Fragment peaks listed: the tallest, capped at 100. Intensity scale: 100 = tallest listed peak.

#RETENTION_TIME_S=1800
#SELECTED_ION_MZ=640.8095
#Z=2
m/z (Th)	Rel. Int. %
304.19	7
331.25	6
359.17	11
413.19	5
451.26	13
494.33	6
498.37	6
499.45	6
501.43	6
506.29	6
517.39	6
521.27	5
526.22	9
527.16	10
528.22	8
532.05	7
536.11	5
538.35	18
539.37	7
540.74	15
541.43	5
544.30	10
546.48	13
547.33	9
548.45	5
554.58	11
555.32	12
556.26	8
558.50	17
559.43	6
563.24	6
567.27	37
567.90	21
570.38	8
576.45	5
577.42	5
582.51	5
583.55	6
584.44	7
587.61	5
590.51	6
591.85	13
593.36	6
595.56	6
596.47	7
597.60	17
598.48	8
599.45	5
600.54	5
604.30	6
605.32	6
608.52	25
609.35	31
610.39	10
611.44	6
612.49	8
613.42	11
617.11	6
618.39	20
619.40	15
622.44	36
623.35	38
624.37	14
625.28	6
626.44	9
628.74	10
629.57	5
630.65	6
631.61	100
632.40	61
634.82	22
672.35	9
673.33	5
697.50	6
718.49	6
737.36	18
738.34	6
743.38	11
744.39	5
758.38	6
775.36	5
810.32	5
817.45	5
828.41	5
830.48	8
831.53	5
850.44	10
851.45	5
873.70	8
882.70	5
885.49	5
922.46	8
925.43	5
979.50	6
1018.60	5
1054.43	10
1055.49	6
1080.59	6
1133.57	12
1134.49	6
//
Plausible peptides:
1. AETELQASFRE	0.99
Modifications: none | Cleavages seen: 9 of 10 | Specificity: one end was not made by the enzyme
Marked peaks:
  304.19 y2
  451.26 y3
  538.35 y4
  609.35 y5
  737.36 y6
  850.44 y7
  979.50 y8
  1080.59 y9
  540.74 y9(2+)
  544.30 b5
  672.35 b6
  743.38 b7
  830.48 b8
  1133.57 b10
  567.27 b10(2+)
  521.27 y4-NH3
  413.19 b4-H2O
  526.22 b5-H2O
  631.61 prec-H2O(2+)
  539.37 y4 M+1
  610.39 y5 M+1
  673.33 b6 M+1
  738.34 y6 M+1
  744.39 b7 M+1
  831.53 b8 M+1
  851.45 y7 M+1
  1134.49 b10 M+1

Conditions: Sample conditions: run type: standard; material: synthetic tryptic peptide pool. Mass spectrometer: Orbitrap Fusion ETD. Fragmentation method: CID. Fragments were measured at unit resolution, so match them within 0.5 m/z. No biological sample was used; the peptides were synthesised.